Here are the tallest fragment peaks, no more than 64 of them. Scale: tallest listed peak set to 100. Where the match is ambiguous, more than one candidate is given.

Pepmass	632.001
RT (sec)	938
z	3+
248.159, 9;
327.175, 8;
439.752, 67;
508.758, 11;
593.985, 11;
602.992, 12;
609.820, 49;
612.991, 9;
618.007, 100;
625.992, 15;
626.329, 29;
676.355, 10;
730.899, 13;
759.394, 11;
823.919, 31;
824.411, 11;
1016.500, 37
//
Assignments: 248.159 y2, 676.355 y5, 1016.500 y8, 508.758 y8²⁺, 327.175 b5²⁺, 439.752 b7²⁺, 609.820 b10²⁺, 759.394 b12²⁺, 823.919 b13²⁺, 625.992 precursor-H2O³⁺, 626.329 precursor-NH3³⁺
Assignment: RRPENPKPQDGK[GG]ETK (fairly confident)
Elemental formula: C78H132N28O27
Explained intensity: 64%
Residues the ladder does not order: R1-N5, P6-K7, P8-D10, G11-K12, T14-K15

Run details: Sample: Mus musculus. Sample details: material: macrophages; treatment: vehicle (PBS); extract: K-ε-GG ubiquitin remnant peptide enrichment. The sample was digested using trypsin. Fragmentation by HCD; spectra measured on Q Exactive.